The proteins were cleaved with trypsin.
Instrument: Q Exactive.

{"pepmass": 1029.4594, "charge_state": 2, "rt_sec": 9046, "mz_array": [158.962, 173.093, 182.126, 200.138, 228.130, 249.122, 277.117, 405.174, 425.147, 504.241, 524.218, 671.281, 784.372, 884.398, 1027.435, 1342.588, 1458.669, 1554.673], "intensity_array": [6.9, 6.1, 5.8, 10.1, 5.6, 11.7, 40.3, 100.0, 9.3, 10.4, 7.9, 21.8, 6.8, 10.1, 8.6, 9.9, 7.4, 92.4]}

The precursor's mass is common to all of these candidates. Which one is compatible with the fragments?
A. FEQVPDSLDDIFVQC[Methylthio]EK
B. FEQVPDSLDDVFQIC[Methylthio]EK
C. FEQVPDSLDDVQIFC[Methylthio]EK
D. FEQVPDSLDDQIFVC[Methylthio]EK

(D)

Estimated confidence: 0.99
Explained peaks: 249.122 -> a2; 277.117 -> b2; 405.174 -> b3; 425.147 -> y3; 504.241 -> b4; 524.218 -> y4; 671.281 -> y5; 784.372 -> y6; 1027.435 -> y8; 1342.588 -> y11; 1554.673 -> y13